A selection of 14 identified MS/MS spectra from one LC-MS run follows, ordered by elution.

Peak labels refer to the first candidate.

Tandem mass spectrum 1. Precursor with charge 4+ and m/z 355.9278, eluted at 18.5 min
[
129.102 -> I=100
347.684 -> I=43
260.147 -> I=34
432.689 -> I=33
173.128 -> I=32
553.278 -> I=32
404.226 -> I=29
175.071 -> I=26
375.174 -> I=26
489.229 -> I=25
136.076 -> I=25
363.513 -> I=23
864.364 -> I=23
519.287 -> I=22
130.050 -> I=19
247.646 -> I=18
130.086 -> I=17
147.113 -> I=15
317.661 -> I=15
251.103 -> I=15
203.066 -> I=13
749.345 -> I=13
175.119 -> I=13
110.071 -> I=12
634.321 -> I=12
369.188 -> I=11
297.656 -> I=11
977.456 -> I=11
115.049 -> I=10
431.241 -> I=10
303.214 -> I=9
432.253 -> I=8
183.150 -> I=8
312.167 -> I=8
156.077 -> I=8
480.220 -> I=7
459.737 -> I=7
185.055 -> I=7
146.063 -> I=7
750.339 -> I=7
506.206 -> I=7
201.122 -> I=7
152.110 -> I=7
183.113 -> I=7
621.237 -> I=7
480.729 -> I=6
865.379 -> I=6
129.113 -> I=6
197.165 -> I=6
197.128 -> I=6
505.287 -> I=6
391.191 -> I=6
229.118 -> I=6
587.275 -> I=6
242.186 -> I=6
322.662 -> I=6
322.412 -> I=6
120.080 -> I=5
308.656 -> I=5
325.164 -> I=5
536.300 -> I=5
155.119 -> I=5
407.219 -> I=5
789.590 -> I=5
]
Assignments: y1 at 147.113, y2 at 303.214, y2++ at 152.110, y3 at 432.253, y4 at 519.287, y4++ at 260.147, y5 at 634.321, y5++ at 317.661, y6 at 749.345, y6++ at 375.174, y7 at 864.364, y7++ at 432.689, y8 at 977.456, y8++ at 489.229, y9++ at 553.278, y9+++ at 369.188, b2 at 203.066, y1-H2O at 129.102, y1-NH3 at 130.086, y5-H2O++ at 308.656, y8-H2O++ at 480.220, b2-H2O at 185.055, a2 at 175.071, int SI-CO at 173.128, int SI-H2O at 183.113, int SI at 201.122, int LD at 229.118, int IK at 242.186, Imm-R at 129.113
Rank 1: DSIKLDDDSERK
Certainty: firm, 99%
Competing matches: n/a
Modified residues: none | Elemental formula: C57H97N17O25 | Precursor mass error: -1.4 ppm | Backbone bonds with an ion: 10 of 11

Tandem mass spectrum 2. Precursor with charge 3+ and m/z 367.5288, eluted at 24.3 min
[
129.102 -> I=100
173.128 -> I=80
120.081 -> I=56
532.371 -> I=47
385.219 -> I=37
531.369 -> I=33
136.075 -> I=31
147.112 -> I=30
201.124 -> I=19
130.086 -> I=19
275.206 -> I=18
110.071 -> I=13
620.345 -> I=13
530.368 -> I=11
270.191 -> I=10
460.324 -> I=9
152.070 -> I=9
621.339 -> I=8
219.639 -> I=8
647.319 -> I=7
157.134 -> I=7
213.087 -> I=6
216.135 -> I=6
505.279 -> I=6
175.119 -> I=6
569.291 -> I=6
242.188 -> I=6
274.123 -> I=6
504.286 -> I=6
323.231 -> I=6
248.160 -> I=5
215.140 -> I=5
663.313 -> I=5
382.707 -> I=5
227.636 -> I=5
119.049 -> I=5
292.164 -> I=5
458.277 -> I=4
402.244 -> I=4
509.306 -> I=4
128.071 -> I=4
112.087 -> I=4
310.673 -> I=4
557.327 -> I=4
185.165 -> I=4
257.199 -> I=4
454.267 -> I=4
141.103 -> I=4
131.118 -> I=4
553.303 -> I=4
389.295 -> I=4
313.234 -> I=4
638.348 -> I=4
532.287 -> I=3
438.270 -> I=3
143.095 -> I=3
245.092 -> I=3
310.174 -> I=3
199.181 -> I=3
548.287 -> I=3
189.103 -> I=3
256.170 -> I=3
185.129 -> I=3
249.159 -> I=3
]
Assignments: y1 at 147.112, y2 at 275.206, y3 at 438.270, y3++ at 219.639, y4 at 553.303, b2 at 270.191, b3 at 385.219, b4 at 548.287, b5 at 663.313, y1-H2O at 129.102, y1-NH3 at 130.086, y2-H2O at 257.199, Imm-R-NH3 at 112.087, Imm-Y at 136.075
Rank 1: RLDYDYKK
Certainty: firm, 99%
Competing matches: n/a
Modified residues: none | Elemental formula: C50H77N13O15 | Precursor mass error: -1.5 ppm | Backbone bonds with an ion: 6 of 7

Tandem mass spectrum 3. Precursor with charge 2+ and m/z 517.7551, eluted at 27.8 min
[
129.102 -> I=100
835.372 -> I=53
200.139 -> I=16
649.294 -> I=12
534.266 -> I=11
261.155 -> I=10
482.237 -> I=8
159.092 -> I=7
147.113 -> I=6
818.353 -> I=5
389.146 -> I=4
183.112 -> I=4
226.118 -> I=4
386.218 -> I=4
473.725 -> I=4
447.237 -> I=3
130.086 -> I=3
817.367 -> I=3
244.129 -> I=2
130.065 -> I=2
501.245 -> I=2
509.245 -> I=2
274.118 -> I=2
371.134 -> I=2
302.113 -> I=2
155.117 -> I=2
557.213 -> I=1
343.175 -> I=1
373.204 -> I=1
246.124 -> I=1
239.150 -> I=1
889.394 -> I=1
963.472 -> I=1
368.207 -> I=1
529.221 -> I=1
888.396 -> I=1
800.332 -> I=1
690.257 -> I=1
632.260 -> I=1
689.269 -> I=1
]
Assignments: y1 at 147.113, y2 at 261.155, y3 at 447.237, y4 at 534.266, y5 at 649.294, y6 at 835.372, y7 at 963.472, y7++ at 482.237, b2 at 200.139, b3 at 386.218, b4 at 501.245, b7 at 888.396, y1-H2O at 129.102, y1-NH3 at 130.086, y2-NH3 at 244.129, y6-H2O at 817.367, y6-NH3 at 818.353, y7-NH3++ at 473.725, b2-NH3 at 183.112, b3-H2O at 368.207, p-NH3++ at 509.245, int SW-CO at 246.124, int SW at 274.118, int WD at 302.113, int WDS-H2O at 371.134, int WDS at 389.146, Imm-W at 159.092, b7 13C at 889.394
Rank 1: AKWDSWNK
Certainty: firm, 99%
Competing matches: n/a
Modified residues: none | Elemental formula: C48H67N13O13 | Precursor mass error: -2.4 ppm | Backbone bonds with an ion: 7 of 7 | Organism: Mus musculus

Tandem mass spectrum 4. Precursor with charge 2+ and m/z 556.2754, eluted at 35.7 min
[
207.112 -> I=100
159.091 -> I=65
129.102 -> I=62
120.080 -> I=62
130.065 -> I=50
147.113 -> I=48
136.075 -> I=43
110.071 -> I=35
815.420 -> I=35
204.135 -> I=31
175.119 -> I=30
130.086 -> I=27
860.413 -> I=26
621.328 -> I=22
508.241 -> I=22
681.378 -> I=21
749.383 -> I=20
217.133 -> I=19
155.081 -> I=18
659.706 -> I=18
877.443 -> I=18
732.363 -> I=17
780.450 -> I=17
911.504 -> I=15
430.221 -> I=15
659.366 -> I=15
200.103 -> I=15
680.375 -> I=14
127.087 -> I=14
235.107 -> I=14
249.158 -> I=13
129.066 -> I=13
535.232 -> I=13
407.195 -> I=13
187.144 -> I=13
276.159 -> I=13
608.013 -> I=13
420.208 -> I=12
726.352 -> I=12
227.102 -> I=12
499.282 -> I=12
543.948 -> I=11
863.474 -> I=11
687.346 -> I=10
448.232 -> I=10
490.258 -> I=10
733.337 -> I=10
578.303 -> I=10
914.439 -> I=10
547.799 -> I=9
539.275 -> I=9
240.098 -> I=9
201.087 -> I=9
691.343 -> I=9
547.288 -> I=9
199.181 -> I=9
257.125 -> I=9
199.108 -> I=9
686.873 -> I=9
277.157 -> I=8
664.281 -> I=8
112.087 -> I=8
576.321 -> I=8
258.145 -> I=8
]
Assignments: y1 at 147.113, y3 at 407.195, y4 at 508.241, y5 at 621.328, y6 at 749.383, y7 at 877.443, b2 at 235.107, y1-H2O at 129.102, y1-NH3 at 130.086, y2-H2O at 258.145, y6-NH3 at 732.363, y7-NH3 at 860.413, y7-H2O++ at 430.221, b6-H2O at 687.346, a2 at 207.112, Imm-F at 120.080
Rank 1: SFQQLTMEK
Certainty: firm, 99%
Competing matches: n/a
Modified residues: none | Elemental formula: C48H78N12O16S | Precursor mass error: -1.5 ppm | Backbone bonds with an ion: 6 of 8

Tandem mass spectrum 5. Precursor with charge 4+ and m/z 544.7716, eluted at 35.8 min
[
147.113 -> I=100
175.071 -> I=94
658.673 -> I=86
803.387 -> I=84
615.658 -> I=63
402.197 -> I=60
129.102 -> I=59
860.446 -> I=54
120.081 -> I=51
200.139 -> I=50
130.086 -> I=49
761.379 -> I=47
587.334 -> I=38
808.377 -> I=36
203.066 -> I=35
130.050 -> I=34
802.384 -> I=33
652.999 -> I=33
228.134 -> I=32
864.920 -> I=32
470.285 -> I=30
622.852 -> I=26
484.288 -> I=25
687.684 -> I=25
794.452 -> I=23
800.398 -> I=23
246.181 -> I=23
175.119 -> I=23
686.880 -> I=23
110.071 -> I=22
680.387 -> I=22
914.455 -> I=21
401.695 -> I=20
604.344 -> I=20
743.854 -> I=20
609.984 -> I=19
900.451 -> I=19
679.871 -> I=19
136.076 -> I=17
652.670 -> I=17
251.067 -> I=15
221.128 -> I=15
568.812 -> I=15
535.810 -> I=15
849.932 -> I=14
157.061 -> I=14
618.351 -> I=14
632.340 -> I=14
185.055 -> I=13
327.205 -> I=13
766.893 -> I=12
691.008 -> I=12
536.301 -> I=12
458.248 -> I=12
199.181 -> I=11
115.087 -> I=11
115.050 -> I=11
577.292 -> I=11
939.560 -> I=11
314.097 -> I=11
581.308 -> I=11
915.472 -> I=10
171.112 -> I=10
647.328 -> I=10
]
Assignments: y1 at 147.113, y2 at 246.181, y8 at 939.560, y8++ at 470.285, y10++ at 587.334, y11++ at 622.852, y12++ at 679.871, y16+++ at 615.658, y17+++ at 658.673, y18+++ at 687.684, b2 at 203.066, y1-H2O at 129.102, y1-NH3 at 130.086, b2-H2O at 185.055, b3-H2O at 314.097, a2 at 175.071, int PRTPE at 581.308, Imm-F at 120.081
Rank 1: DSESRNENASFPRTPELVK
Certainty: firm, 99%
Competing matches: n/a
Modified residues: none | Elemental formula: C91H146N28O34 | Precursor mass error: +0.8 ppm | Backbone bonds with an ion: 9 of 18 | Organism: Mus musculus

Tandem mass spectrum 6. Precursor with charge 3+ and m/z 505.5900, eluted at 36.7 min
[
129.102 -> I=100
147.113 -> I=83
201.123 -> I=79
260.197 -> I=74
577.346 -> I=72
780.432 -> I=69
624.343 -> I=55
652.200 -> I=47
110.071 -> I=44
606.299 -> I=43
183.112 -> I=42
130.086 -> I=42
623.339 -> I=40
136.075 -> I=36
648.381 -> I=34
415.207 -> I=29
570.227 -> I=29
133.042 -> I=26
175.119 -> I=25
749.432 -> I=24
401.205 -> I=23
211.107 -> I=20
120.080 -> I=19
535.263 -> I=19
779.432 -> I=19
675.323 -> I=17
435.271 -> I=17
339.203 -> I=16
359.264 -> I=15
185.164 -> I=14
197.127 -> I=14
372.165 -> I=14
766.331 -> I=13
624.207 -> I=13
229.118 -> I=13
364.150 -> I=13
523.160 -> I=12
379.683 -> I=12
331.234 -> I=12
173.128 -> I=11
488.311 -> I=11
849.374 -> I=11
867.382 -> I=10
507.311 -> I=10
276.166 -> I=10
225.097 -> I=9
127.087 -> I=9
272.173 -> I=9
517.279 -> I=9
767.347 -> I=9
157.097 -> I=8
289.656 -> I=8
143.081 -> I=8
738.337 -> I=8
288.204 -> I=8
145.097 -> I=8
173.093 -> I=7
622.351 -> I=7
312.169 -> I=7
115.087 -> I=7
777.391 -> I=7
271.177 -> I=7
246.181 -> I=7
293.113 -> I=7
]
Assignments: y1 at 175.119, y2 at 288.204, y3 at 435.271, y5 at 577.346, y6 at 648.381, y7 at 749.432, b5 at 535.263, b6 at 606.299, b7 at 766.331, b8 at 867.382, y2-NH3 at 271.177, b8-H2O at 849.374, a7 at 738.337, Imm-F at 120.080, Imm-C(cam) at 133.042, Imm-Y at 136.075
Rank 1: YRSAGAC(+57.02)TAAAFLR
Certainty: firm, 99%
Competing matches: n/a
Modified residues: carbamidomethylation on C7 | Elemental formula: C65H103N21O19S | Precursor mass error: +1.4 ppm | Backbone bonds with an ion: 8 of 13 | Organism: Mus musculus

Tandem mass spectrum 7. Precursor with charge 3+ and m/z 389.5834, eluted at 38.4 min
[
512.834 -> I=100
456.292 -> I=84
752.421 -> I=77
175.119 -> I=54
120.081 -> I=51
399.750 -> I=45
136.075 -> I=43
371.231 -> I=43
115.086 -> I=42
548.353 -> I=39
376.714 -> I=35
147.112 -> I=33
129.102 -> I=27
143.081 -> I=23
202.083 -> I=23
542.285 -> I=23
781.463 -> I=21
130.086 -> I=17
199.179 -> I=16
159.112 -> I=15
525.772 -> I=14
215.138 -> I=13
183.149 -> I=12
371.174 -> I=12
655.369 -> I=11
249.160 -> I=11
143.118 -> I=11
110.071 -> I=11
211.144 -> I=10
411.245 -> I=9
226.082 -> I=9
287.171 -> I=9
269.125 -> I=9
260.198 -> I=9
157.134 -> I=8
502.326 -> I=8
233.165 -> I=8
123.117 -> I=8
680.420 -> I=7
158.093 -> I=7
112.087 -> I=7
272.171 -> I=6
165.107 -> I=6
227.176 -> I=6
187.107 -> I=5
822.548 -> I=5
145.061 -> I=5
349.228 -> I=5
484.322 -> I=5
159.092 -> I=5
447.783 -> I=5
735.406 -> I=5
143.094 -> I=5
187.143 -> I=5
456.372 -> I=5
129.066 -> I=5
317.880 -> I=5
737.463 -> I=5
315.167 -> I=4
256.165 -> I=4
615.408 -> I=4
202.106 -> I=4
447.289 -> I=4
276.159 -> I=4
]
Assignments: y1 at 175.119, y4 at 484.322, y6++ at 349.228, y7++ at 399.750, y8++ at 456.292, y9++ at 512.834, y10++ at 548.353, b2 at 143.081, b3 at 256.165, y1-NH3 at 158.093, y6-NH3 at 680.420, y7-NH3 at 781.463, y8-NH3++ at 447.783, a2 at 115.086, Imm-R-NH3 at 112.087
Rank 1: AALLTGRLPVR
Certainty: firm, 99%
Competing matches: n/a
Modified residues: none | Elemental formula: C52H95N17O13 | Precursor mass error: -1.0 ppm | Backbone bonds with an ion: 7 of 10

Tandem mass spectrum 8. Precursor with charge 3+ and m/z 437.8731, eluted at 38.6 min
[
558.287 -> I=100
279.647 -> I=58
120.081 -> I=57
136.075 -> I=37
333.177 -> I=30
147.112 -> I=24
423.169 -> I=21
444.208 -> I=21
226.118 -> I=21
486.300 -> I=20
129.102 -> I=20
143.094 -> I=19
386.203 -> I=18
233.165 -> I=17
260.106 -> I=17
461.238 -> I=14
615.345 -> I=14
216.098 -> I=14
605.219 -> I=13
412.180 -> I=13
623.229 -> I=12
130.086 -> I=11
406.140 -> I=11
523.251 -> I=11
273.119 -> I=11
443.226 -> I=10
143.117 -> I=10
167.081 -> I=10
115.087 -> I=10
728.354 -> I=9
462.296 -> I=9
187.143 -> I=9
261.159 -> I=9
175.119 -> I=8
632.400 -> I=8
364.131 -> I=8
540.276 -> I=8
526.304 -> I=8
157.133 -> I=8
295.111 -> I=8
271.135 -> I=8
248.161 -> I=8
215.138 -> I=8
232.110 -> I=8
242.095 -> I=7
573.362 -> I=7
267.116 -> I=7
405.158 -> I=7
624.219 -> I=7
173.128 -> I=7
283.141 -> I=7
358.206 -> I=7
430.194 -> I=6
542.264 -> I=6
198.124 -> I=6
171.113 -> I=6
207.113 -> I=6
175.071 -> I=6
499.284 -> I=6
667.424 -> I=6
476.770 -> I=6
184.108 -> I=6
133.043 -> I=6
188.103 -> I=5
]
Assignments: y1 at 147.112, y3 at 333.177, y4 at 461.238, y5 at 558.287, y5++ at 279.647, b2 at 260.106, b3 at 423.169, y1-H2O at 129.102, y1-NH3 at 130.086, y4-H2O at 443.226, y4-NH3 at 444.208, y5-H2O at 540.276, y5-NH3++ at 271.135, b2-H2O at 242.095, b3-H2O at 405.158, b3-NH3 at 406.140, b5-H2O at 623.229, b5-NH3 at 624.219, a2 at 232.110, int PQ-CO at 198.124, int PQ at 226.118, int MY-CO at 267.116, int PQG at 283.141, int MY at 295.111, int PQGE at 412.180, Imm-Y at 136.075
Rank 1: QMYMSLPQGEK
Certainty: firm, 99%
Competing matches: n/a
Modified residues: none | Elemental formula: C56H90N14O18S2 | Precursor mass error: -1.8 ppm | Backbone bonds with an ion: 6 of 10

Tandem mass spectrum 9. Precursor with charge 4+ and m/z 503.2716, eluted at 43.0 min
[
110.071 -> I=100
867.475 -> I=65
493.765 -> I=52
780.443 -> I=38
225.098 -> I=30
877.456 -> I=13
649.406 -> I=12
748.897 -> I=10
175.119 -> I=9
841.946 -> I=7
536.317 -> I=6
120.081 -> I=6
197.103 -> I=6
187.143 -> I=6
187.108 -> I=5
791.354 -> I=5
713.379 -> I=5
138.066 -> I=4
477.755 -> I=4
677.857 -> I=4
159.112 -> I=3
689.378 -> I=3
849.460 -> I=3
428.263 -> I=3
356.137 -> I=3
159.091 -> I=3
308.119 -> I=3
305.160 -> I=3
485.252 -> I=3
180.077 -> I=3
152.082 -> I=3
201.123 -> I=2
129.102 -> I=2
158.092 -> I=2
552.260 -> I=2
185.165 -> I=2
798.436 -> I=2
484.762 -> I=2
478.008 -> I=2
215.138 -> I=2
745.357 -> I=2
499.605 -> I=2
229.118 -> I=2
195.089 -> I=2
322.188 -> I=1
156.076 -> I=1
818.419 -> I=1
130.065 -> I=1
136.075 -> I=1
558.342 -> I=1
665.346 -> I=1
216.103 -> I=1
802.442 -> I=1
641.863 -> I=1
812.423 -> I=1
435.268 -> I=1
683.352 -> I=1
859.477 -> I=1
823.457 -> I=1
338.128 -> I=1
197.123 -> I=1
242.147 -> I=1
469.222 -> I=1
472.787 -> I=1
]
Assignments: y1 at 175.119, y9++ at 472.787, y13++ at 677.857, y15++ at 748.897, y15+++ at 499.605, y16++ at 798.436, y17++ at 841.946, b2 at 229.118, b8 at 713.379, b17++ at 812.423, y1-NH3 at 158.092, a2 at 201.123, int VAA at 242.147, Imm-H at 110.071
Rank 1: IDVSVAAGHTDRSGLGSVLR
Certainty: good, 90%
Competing matches: n/a
Modified residues: none | Elemental formula: C84H144N28O29 | Precursor mass error: -4.0 ppm | Backbone bonds with an ion: 9 of 19
Likely also present: HSMLTIFR, 2+, precursor 502.77. Ions: b2 at 225.098, y2 at 322.188, b3 at 356.137, y3 at 435.268, b4 at 469.222, y4 at 536.317, y5 at 649.406, b6 at 683.352, y6 at 780.443, y7 at 867.475

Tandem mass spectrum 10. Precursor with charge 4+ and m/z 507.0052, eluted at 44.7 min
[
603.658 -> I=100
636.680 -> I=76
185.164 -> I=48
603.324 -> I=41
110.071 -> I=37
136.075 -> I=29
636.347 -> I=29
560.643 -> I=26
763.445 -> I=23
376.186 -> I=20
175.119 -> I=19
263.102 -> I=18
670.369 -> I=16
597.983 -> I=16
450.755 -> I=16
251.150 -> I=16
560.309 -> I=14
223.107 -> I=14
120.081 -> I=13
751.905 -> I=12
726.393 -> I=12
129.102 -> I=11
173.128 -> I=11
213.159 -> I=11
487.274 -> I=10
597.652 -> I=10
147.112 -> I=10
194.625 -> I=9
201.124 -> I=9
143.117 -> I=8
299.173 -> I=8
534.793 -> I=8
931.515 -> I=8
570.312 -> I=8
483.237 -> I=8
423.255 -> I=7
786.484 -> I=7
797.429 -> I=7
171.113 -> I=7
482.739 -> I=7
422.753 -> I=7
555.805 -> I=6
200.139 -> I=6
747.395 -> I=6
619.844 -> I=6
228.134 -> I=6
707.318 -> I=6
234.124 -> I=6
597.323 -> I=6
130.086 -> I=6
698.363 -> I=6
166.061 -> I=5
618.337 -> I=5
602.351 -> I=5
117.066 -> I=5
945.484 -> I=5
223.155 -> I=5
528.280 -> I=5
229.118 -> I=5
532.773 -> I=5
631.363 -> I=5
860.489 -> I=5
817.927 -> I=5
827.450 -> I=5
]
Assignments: y1 at 147.112, y6 at 747.395, y7 at 860.489, y8 at 931.515, y9++ at 534.793, y10++ at 570.312, y11++ at 619.844, y12++ at 670.369, y13++ at 751.905, y1-H2O at 129.102, y1-NH3 at 130.086, a2 at 117.066, Imm-H at 110.071, Imm-Y at 136.075
Rank 1: GSQSYYTVAHAISERVEK
Certainty: firm, 99%
Competing matches: n/a
Modified residues: none | Elemental formula: C88H137N25O30 | Precursor mass error: -2.3 ppm | Backbone bonds with an ion: 9 of 17

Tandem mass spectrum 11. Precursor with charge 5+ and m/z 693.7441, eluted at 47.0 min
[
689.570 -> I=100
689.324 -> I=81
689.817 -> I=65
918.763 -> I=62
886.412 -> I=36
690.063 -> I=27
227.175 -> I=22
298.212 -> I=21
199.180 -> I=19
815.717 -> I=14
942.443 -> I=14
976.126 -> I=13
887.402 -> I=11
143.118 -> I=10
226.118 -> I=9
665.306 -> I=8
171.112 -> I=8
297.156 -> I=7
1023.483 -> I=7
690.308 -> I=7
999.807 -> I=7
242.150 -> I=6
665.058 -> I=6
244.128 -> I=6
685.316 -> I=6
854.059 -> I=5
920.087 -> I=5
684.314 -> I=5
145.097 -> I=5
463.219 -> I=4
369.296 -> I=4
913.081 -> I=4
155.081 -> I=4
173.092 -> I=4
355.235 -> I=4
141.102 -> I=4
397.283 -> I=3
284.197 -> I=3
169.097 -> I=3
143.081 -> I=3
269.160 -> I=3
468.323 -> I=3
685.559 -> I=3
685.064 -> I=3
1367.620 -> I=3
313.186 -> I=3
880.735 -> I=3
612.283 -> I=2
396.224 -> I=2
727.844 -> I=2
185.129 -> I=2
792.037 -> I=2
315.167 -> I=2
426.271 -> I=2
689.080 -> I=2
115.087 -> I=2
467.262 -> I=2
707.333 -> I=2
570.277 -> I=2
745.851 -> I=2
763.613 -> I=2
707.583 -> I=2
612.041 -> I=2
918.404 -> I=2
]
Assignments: y5 at 570.277, y12+++ at 463.219, y20+++ at 792.037, y21+++ at 815.717, y22+++ at 854.059, y23+++ at 886.412, y24+++ at 918.763, y25+++ at 942.443, y26+++ at 976.126, y27+++ at 999.807, y28+++ at 1023.483, b2 at 227.175, b3 at 298.212, b4 at 397.283, b5 at 468.323, a2 at 199.180, int AAT-H2O at 226.118, int AVA at 242.150, int AAT at 244.128, int LAV at 284.197, int AVAA at 313.186, int AATA at 315.167, int LAVA at 355.235
Rank 1: LLAVAATAPPDAPNREEVFDERAANFENHSGR
Certainty: good, 90%
Competing matches: n/a
Modified residues: none | Elemental formula: C149H230N46O50 | Precursor mass error: -0.8 ppm | Backbone bonds with an ion: 13 of 31 | Organism: Mus musculus

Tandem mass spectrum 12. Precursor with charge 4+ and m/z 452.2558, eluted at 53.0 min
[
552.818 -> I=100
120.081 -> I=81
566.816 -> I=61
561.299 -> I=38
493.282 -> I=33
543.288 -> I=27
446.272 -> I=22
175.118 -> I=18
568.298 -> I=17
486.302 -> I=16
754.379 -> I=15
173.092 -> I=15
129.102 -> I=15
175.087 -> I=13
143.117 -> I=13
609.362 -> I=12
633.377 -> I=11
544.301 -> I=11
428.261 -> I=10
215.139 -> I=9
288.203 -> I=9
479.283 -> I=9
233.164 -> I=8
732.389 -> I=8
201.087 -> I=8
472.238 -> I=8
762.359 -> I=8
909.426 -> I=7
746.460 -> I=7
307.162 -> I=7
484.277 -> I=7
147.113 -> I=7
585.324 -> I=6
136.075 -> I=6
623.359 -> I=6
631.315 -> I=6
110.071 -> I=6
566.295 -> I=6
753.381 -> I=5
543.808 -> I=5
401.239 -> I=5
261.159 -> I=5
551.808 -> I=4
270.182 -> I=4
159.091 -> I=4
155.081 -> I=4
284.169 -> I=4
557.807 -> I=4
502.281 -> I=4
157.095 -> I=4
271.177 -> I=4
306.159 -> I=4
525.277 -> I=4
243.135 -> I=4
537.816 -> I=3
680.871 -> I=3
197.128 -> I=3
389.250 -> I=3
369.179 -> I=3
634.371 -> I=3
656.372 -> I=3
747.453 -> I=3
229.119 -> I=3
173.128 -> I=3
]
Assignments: y1 at 175.118, y2 at 288.203, y3 at 389.250, y4 at 446.272, y5 at 561.299, b6++ at 401.239, b8++ at 493.282, b9++ at 566.816, b10++ at 623.359, b11++ at 680.871, y2-NH3 at 271.177, y4-H2O at 428.261, y5-H2O at 543.288, y6-H2O at 656.372, b2-NH3++ at 120.081, b8-H2O++ at 484.277, b9-H2O++ at 557.807, int TI-H2O at 197.128, int TI at 215.139, int VE at 229.119, int FL-CO at 233.164, int FL at 261.159
Rank 1: RVEFLRPSFIDGTIR
Certainty: firm, 99%
Competing matches: n/a
Modified residues: none | Elemental formula: C82H132N24O22 | Precursor mass error: -0.4 ppm | Backbone bonds with an ion: 8 of 14 | Organism: Mus musculus

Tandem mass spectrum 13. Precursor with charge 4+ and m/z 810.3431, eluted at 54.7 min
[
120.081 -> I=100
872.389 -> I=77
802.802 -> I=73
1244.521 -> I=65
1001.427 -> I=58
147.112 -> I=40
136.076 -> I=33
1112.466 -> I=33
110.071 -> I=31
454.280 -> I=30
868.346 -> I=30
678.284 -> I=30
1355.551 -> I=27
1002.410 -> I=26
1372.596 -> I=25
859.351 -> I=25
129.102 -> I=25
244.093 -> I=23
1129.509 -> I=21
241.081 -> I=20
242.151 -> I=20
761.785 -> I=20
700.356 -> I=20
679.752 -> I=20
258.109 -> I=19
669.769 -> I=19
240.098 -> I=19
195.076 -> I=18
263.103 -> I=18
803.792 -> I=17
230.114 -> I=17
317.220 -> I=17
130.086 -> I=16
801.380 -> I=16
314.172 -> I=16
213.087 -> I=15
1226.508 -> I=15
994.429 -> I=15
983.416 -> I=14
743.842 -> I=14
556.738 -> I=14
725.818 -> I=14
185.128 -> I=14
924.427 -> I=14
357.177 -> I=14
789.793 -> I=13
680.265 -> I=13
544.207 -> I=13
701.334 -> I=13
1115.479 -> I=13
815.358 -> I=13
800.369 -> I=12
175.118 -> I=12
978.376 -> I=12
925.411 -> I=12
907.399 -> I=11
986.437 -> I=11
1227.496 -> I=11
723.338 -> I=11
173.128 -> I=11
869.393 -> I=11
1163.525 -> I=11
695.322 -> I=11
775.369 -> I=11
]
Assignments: y1 at 147.112, y3 at 317.220, y4 at 454.280, y6 at 700.356, y7 at 815.358, y8 at 872.389, y9 at 1001.427, y10 at 1129.509, y11 at 1244.521, y12 at 1372.596, y26+++ at 994.429, b2 at 258.109, y1-H2O at 129.102, y1-NH3 at 130.086, y9-H2O at 983.416, y10-NH3 at 1112.466, y10-NH3++ at 556.738, y11-H2O at 1226.508, y11-NH3 at 1227.496, y12-NH3 at 1355.551, y12-NH3++ at 678.284, b2-H2O at 240.098, b2-NH3 at 241.081, b12-H2O++ at 679.752, b13-NH3++ at 761.785, b15-H2O++ at 868.346, a2 at 230.114, int LQ at 242.151, int QD at 244.093, int FD at 263.103, int LQD at 357.177, Imm-H at 110.071, Imm-F at 120.081, Imm-Y at 136.076
Rank 1: QEFDTMEDHAGDYTLLQDQEGDMDHGLK
Certainty: good, 90%
Competing matches: n/a
Modified residues: none | Elemental formula: C135H200N36O53S2 | Precursor mass error: -2.2 ppm | Backbone bonds with an ion: 11 of 27 | Organism: Mus musculus

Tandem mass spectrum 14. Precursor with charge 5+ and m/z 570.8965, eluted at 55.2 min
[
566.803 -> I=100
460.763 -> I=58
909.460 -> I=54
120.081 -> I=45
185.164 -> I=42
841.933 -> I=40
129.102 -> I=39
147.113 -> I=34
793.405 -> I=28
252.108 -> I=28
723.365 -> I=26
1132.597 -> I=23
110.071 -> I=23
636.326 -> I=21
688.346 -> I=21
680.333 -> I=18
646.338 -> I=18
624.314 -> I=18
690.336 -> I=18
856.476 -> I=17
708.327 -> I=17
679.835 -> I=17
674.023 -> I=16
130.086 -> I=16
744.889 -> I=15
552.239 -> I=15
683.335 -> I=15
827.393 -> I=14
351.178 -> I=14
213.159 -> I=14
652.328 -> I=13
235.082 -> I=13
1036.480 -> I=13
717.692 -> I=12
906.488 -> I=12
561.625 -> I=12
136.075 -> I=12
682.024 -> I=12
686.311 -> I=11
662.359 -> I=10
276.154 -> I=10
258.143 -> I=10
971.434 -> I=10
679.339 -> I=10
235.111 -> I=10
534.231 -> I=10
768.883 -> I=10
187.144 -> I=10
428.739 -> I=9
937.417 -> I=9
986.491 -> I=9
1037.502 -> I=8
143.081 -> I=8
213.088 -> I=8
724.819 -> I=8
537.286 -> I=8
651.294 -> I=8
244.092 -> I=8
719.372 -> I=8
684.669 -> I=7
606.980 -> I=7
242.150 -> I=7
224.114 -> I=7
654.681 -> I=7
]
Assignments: y1 at 147.113, y2 at 276.154, y6 at 646.338, y8 at 856.476, y8++ at 428.739, y15++ at 793.405, y16++ at 841.933, y16+++ at 561.625, y19+++ at 682.024, b5 at 552.239, b7 at 708.327, y1-H2O at 129.102, y1-NH3 at 130.086, y2-H2O at 258.143, b5-H2O at 534.231, b10-H2O at 1037.502, a7 at 680.333, Imm-H at 110.071, Imm-F at 120.081
Rank 1: EGHEVVGVFTIPDKDGKADPLGLEAEK
Certainty: good, 90%
Competing matches: n/a
Modified residues: none | Elemental formula: C126H200N32O43 | Precursor mass error: +0.5 ppm | Backbone bonds with an ion: 9 of 26 | Organism: Mus musculus

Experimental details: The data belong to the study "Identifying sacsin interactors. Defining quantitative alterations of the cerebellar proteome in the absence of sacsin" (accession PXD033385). The study's record names Homo sapiens and Mus musculus. Experimental condition: strain: C57BL/6; material: cerebellum; genotype: Sacs knockout; extract: whole tissue lysate (8 M urea); method: Orbitrap Exploris 480. Digestion was done with trypsin. Fragmented by HCD.